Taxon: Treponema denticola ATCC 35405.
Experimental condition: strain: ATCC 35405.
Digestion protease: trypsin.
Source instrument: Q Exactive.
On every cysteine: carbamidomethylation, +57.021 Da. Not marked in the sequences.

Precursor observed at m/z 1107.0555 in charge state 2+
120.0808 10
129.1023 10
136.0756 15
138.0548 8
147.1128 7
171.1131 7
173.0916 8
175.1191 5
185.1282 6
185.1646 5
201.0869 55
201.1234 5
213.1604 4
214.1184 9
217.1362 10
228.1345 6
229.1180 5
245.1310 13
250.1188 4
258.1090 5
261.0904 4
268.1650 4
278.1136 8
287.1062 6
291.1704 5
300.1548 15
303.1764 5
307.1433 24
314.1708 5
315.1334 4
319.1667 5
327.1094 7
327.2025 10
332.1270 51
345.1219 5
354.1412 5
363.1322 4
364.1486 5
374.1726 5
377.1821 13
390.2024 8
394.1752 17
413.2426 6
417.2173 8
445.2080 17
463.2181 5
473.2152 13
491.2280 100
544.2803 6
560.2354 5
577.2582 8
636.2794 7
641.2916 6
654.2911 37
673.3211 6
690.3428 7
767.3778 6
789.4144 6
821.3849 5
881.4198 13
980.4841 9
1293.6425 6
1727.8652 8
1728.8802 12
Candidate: AEMLVNYVEALVNIYPSCK
How sure: 0.99
Modified residues: only the fixed ones
Precursor mass error: +2.5 ppm
Share of listed intensity explained: 81%
Cleavages seen: 14 of 18
Source protein: DUF4261 domain-containing protein (TDE_0553, Q73Q90)
Location: 143-161
Species: Treponema denticola
Ions assigned:
120.0808 10 unassigned
129.1023 10 y1-H2O
136.0756 15 imm. Y
138.0548 8 unassigned
147.1128 7 y1
171.1131 7 unassigned
173.0916 8 a2
175.1191 5 unassigned
185.1282 6 internal-AL
185.1646 5 internal-LV-CO
201.0869 55 b2
201.1234 5 internal-VE-CO
213.1604 4 internal-LV
214.1184 9 internal-VN
217.1362 10 internal-ML-CO
228.1345 6 internal-NI
229.1180 5 internal-VE
245.1310 13 internal-ML
250.1188 4 internal-NY-CO
258.1090 5 unassigned
261.0904 4 internal-EM
268.1650 4 unassigned
278.1136 8 internal-NY
287.1062 6 unassigned
291.1704 5 unassigned
300.1548 15 internal-VEA
303.1764 5 unassigned
307.1433 24 y2
314.1708 5 internal-EAL
315.1334 4 unassigned
319.1667 5 unassigned
327.1094 7 internal-PSC-H2O
327.2025 10 internal-LVN
332.1270 51 b3
345.1219 5 internal-PSC
354.1412 5 unassigned
363.1322 4 unassigned
364.1486 5 unassigned
374.1726 5 internal-EML
377.1821 13 internal-VNY
390.2024 8 unassigned
394.1752 17 y3
413.2426 6 internal-VEAL
417.2173 8 a4
445.2080 17 b4
463.2181 5 internal-YVEA
473.2152 13 y4-H2O
491.2280 100 y4
544.2803 6 b5
560.2354 5 unassigned
577.2582 8 unassigned
636.2794 7 y5-H2O
641.2916 6 b6-NH3
654.2911 37 y5
673.3211 6 unassigned
690.3428 7 unassigned
767.3778 6 y6
789.4144 6 unassigned
821.3849 5 b7
881.4198 13 y7
980.4841 9 y8
1293.6425 6 y11
1727.8652 8 unassigned
1728.8802 12 unassigned